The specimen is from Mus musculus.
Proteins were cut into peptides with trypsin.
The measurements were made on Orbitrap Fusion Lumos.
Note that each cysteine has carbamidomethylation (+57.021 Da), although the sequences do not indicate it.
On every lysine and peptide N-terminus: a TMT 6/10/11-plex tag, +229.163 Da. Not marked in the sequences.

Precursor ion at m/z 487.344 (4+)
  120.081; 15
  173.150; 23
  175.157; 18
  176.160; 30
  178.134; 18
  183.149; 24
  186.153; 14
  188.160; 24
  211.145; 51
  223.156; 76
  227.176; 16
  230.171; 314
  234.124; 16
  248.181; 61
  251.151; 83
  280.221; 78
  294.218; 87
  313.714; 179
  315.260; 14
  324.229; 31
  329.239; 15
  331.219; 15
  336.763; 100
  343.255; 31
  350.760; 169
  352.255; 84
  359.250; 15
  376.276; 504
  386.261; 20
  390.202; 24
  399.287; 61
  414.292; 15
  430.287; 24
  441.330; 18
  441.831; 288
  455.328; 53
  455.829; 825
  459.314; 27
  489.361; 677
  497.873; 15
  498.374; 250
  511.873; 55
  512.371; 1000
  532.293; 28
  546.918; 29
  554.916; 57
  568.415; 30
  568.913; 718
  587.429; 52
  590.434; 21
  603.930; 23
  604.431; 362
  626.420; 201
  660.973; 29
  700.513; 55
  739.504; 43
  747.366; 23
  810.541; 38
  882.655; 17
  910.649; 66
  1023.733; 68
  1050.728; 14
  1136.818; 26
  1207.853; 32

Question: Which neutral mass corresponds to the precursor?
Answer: Result 1945.347 Da; calc: (m/z − 1.00728) × 4.

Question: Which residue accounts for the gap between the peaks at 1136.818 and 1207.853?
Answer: Gap 71.035: alanine (A), residue mass 71.037.

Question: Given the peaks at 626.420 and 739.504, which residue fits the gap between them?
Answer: Peak-to-peak difference 113.084; matches leucine or isoleucine (L/I), residue mass 113.084.

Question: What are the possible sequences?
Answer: KLPLILALHLK 0.99

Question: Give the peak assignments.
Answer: 183.15 (internal LP-CO) | 211.15 (internal LP) | 223.16 (internal LH-CO) | 227.18 (internal LI) | 230.17 (tag ion) | 251.15 (internal LH) | 294.22 (b1++) | 313.71 (y3++) | 324.23 (internal LPL) | 350.76 (b2++) | 359.25 (y1-NH3) | 376.28 (y1) | 399.29 (b3++) | 455.83 (b4++) | 489.36 (y2) | 512.37 (b5++) | 568.91 (b6++) | 587.43 (b1) | 604.43 (b7++) | 626.42 (y3) | 660.97 (b8++) | 700.51 (b2) | 739.50 (y4) | 810.54 (y5) | 882.66 (a4) | 910.65 (b4) | 1023.73 (b5) | 1136.82 (b6) | 1207.85 (b7)

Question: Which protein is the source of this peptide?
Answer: Ubiquitin carboxyl-terminal hydrolase 12 (Usp12, Q9D9M2), residues 250 to 260.

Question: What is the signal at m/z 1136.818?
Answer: For m/z 1136.818, the assignment is b6: the first 6 residues (KLPLIL), charge 1+.